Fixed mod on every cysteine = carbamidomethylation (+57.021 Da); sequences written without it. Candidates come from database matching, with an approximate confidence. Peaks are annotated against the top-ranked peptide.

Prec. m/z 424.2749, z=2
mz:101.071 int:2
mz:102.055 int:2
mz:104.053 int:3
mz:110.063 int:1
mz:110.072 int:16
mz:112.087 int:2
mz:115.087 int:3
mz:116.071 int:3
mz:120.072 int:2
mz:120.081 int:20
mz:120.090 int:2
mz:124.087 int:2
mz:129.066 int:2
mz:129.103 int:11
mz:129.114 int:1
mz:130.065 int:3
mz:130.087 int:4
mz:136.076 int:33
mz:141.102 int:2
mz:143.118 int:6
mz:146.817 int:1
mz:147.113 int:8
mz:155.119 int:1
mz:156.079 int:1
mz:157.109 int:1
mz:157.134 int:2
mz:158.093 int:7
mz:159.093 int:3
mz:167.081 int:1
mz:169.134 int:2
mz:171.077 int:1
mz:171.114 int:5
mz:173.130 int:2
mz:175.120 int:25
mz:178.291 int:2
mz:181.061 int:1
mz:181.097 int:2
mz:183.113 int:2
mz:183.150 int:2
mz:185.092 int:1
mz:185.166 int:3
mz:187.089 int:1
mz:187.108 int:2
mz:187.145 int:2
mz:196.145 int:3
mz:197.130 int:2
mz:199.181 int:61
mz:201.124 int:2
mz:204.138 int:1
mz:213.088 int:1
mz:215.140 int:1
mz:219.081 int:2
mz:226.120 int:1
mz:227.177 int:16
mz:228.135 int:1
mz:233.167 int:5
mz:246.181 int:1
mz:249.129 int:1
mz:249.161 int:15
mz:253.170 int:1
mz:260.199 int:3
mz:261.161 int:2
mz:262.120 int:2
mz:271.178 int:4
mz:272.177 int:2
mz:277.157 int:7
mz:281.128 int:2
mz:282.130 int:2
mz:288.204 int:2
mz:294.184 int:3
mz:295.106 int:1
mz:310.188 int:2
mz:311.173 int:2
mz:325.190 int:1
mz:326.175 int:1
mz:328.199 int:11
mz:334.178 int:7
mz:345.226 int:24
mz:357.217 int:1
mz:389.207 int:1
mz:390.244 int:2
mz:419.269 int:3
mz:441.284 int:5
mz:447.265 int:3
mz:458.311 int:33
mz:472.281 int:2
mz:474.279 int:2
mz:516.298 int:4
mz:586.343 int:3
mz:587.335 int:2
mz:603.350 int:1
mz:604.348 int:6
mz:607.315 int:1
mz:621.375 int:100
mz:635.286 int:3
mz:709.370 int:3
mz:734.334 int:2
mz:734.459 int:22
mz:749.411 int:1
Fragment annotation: {"175.120": "y1 +R", "288.204": "y2 +L", "345.226": "y3 +G", "458.311": "y4 +I", "621.375": "y5 +Y", "734.459": "y6 +L", "227.177": "b2 +IL", "390.244": "b3 +Y", "157.109": "y1-H2O", "158.093": "y1-NH3", "271.178": "y2-NH3", "328.199": "y3-NH3", "441.284": "y4-NH3", "604.348": "y5-NH3", "199.181": "a2", "143.118": "int. IG-CO", "171.114": "int. IG", "249.161": "int. LY-CO", "277.157": "int. LY", "334.178": "int. YIG", "447.265": "int. LYIG", "112.087": "imm(R-NH3)", "129.114": "imm(R)", "136.076": "imm(Y)"}
Ranked matches: {"ILYIGLR": "65%", "LLYLGIR": "30%"}
The sequence fits with Ile and with Leu.

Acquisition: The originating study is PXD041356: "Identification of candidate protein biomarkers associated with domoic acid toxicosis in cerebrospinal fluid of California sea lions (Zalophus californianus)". The specimen is from Zalophus californianus. The sample: material: cerebrospinal fluid; setting: stranded animals in rehabilitation, collected post-mortem. The proteins underwent trypsin digestion. Instrument of acquisition: Orbitrap Fusion Lumos.